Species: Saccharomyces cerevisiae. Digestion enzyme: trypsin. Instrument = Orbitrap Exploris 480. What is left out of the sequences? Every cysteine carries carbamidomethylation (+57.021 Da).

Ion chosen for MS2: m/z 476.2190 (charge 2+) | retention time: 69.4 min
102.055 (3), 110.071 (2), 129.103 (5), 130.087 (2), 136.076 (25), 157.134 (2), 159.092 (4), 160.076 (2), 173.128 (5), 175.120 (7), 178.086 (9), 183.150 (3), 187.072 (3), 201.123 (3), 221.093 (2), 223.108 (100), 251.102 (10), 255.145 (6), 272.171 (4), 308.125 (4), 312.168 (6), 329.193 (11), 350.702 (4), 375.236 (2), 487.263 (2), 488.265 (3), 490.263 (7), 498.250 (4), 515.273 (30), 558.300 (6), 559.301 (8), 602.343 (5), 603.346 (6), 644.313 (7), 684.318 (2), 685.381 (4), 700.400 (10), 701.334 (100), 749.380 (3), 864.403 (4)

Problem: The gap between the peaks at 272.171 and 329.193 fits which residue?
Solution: The spacing of 57.022 matches glycine (G), whose residue mass is 57.021.

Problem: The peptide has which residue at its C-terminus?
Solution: R = arginine.

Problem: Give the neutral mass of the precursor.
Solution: Applying (m/z − 1.00728) × 2 yields 950.423 Da.

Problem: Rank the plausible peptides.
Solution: SYGEWGPR
Certainty: confident

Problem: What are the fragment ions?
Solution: 102.055 is imm(E), 136.076 is imm(Y), 159.092 is imm(W), 175.120 is y1, 187.072 is internal-GE, 221.093 is internal-YG, 223.108 is a2, 251.102 is b2, 255.145 is y2-NH3, 272.171 is y2, 308.125 is b3, 312.168 is y3-NH3, 329.193 is y3, 498.250 is y4-NH3, 515.273 is y4, 644.313 is y5, 701.334 is y6, 864.403 is y7

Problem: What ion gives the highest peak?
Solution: m/z 223.108 represents a2, namely the first 2 residues (SY), charge 1+, minus CO.

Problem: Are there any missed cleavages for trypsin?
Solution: It has none.